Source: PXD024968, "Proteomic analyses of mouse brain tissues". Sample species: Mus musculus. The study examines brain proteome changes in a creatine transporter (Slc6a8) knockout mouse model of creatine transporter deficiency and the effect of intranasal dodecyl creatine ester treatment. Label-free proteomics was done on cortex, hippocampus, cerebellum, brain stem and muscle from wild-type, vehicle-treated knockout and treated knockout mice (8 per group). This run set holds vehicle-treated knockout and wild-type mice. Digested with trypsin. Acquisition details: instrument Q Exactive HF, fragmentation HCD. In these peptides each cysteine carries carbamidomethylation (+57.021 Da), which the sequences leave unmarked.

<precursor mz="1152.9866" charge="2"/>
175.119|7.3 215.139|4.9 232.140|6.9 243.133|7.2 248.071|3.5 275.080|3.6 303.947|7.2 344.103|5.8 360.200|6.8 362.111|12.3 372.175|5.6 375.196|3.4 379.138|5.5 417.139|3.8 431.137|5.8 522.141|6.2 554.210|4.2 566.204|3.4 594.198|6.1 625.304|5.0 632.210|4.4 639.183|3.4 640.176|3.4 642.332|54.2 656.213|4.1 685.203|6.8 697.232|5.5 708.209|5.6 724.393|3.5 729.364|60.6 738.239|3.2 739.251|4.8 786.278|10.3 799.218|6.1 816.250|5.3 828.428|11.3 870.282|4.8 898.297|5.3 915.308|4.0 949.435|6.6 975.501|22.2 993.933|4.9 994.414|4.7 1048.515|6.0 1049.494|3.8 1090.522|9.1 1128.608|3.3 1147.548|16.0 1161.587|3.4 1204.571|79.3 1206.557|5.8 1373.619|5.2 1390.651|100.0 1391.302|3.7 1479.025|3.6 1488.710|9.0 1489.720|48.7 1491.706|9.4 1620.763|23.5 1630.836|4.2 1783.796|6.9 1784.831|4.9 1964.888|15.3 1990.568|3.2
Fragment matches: [(175.119, "y1"), (232.140, "y2"), (360.200, "y3"), (642.332, "y6"), (729.364, "y7"), (828.428, "y8"), (975.501, "y9"), (1090.522, "y10"), (1147.548, "y11"), (1204.571, "y12"), (1390.651, "y13"), (1489.720, "y14"), (1620.763, "y15"), (1783.796, "y16"), (248.071, "b2"), (362.111, "b3"), (522.141, "b4"), (685.203, "b5"), (816.250, "b6"), (915.308, "b7"), (625.304, "y6-NH3"), (1373.619, "y13-NH3"), (344.103, "b3-H2O"), (799.218, "b6-NH3"), (898.297, "b7-NH3"), (275.080, "int(NC)"), (554.210, "int(CYMV)")]
Peptide call: CSNCYMVWGGDFVSPGQQGR, near certain, 99%
Modifications: only the fixed ones; Formula: C97H141N29O31S3; Monoisotopic mass: 2303.9510 Da; Precursor mass error: +3.3 ppm; Share of listed intensity explained: 73%; Backbone bonds with an ion: 16 of 19; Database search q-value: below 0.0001; Source protein: Ryanodine receptor 1 (Ryr1, E9PZQ0); Protein's organism: Mus musculus; Residues the ladder does not order: C1-S2, P15-Q17